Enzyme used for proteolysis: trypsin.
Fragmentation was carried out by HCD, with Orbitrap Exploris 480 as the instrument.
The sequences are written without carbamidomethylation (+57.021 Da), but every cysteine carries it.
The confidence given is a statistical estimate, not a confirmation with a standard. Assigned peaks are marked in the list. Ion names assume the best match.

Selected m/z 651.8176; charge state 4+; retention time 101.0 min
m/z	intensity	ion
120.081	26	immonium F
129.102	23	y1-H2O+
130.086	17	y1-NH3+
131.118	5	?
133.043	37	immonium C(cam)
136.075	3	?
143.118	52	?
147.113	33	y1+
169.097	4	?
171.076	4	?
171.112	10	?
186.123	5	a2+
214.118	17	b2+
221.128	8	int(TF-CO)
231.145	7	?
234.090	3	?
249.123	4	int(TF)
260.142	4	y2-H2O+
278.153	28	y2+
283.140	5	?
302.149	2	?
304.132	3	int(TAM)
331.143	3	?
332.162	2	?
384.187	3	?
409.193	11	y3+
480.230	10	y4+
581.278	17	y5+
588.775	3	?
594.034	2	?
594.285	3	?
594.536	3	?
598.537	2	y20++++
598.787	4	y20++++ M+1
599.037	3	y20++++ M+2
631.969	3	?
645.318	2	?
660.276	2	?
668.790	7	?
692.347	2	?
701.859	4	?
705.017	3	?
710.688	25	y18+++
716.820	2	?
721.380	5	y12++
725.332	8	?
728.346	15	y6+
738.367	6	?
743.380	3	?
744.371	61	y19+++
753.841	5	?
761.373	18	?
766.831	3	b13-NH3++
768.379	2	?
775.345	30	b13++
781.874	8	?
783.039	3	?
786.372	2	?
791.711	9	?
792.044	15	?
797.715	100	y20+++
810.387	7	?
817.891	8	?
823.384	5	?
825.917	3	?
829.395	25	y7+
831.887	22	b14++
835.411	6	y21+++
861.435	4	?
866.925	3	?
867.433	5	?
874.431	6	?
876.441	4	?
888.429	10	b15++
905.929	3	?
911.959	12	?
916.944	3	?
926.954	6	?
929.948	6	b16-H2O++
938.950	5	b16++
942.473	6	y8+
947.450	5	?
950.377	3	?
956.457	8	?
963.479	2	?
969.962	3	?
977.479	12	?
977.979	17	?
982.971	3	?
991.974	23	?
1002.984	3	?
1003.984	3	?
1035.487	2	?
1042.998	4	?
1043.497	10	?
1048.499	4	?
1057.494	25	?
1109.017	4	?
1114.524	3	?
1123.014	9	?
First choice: [Carbamyl]-GLCTGCSRLDRTEIITFTAMMK 35%
Precursor neutral mass: 2603.241 Da